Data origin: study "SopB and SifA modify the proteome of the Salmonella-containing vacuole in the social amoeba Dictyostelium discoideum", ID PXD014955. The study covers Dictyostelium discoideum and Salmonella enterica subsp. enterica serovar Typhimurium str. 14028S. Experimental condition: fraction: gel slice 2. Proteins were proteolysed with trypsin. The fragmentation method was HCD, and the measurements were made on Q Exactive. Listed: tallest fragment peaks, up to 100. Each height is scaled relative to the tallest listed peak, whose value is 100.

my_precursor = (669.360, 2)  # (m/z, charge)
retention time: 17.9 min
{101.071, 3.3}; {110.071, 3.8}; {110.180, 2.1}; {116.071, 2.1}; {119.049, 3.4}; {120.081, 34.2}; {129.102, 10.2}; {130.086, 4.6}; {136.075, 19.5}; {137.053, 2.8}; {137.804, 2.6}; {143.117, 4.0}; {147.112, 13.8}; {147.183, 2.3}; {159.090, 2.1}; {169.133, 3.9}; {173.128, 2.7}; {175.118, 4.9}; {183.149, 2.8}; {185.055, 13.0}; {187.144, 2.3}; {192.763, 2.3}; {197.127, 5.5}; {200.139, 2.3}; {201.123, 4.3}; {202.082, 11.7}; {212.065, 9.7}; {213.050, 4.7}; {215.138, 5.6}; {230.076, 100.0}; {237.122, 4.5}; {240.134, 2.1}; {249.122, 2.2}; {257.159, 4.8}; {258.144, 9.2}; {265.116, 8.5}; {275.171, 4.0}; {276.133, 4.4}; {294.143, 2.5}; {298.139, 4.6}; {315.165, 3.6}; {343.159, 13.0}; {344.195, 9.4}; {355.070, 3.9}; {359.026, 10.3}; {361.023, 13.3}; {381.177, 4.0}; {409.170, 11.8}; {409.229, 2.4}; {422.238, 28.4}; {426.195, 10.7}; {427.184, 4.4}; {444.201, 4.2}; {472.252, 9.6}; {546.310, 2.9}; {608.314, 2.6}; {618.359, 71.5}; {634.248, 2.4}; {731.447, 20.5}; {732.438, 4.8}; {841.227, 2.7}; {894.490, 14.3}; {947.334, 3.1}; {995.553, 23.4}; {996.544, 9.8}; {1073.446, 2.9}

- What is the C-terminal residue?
  Lysine, written K.

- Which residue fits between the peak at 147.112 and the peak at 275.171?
  The distance between the peaks is 128.059, which fits the residue mass of glutamine (Q), 128.059.

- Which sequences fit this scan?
  DNLTYLPVFQK
Assignment confidence: firm

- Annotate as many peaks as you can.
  {"101.071": "Imm-Q", "120.081": "Imm-F", "129.102": "y1-H2O", "130.086": "y1-NH3", "136.075": "Imm-Y", "147.112": "y1", "169.133": "internal PV-CO", "187.144": "internal LT-CO", "197.127": "internal PV", "202.082": "a2", "212.065": "b2-H2O", "213.050": "b2-NH3", "215.138": "internal LT", "230.076": "b2", "237.122": "internal TY-CO", "257.159": "y2-H2O", "258.144": "y2-NH3", "265.116": "internal TY", "275.171": "y2", "276.133": "internal FQ", "315.165": "a3", "343.159": "b3", "344.195": "internal PVF", "422.238": "y3", "426.195": "b4-H2O", "427.184": "b4-NH3", "472.252": "internal PVFQ", "546.310": "y9-NH3++", "618.359": "y5", "731.447": "y6", "995.553": "y8"}

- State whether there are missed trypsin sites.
  Zero.

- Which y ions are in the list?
  y1, y2, y3, y5, y6 and y8.